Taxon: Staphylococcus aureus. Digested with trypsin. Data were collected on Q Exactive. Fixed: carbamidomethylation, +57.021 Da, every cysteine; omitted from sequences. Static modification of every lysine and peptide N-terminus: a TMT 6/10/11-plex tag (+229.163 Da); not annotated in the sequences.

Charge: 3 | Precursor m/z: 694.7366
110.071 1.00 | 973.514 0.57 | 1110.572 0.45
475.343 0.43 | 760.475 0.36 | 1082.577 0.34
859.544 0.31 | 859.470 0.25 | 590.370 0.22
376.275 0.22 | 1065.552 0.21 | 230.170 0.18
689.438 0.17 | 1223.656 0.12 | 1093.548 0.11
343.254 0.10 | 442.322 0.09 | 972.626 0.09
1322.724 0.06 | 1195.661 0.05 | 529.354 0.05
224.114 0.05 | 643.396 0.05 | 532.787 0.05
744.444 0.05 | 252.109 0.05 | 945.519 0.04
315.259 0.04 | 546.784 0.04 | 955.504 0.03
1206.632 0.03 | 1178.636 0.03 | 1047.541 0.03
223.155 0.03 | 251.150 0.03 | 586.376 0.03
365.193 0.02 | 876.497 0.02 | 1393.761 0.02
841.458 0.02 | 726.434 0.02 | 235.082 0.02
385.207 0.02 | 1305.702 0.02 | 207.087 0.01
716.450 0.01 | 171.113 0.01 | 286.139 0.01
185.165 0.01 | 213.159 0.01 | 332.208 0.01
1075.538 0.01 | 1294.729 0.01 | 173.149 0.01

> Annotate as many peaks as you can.
110.07 -> H immonium, 171.11 -> int(VA), 185.17 -> int(LV-CO), 213.16 -> int(LV), 223.16 -> int(HL-CO), 224.11 -> int(NH-CO), 230.17 -> whole tag, 251.15 -> int(HL), 252.11 -> int(NH), 286.14 -> int(AVD), 315.26 -> a1, 343.25 -> b1, 365.19 -> int(NHL), 376.28 -> y1, 385.21 -> int(VAVD), 442.32 -> b2, 475.34 -> y2, 529.35 -> b3, 546.78 -> b9-H2O++, 586.38 -> b4, 590.37 -> y3, 643.40 -> b5, 689.44 -> y4, 716.45 -> a6, 726.43 -> b6-H2O, 744.44 -> b6, 760.48 -> y5, 841.46 -> b7-H2O, 859.47 -> b7, 859.54 -> y6, 945.52 -> a8, 955.50 -> b8-H2O, 972.63 -> y7, 973.51 -> b8, 1082.58 -> a9, 1093.55 -> b9-NH3, 1110.57 -> b9, 1195.66 -> a10, 1206.63 -> b10-NH3, 1223.66 -> b10, 1294.73 -> a11, 1305.70 -> b11-NH3, 1322.72 -> b11, 1393.76 -> b12

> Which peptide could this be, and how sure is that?
IVSGGTDNHLVAVDVK (0.99)

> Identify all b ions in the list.
b1, b2, b3, b4, b5, b6, b7, b8, b9, b10, b11 and b12.

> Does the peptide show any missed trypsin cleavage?
Missed cleavages: none.

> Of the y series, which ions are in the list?
y1, y2, y3, y4, y5, y6 and y7.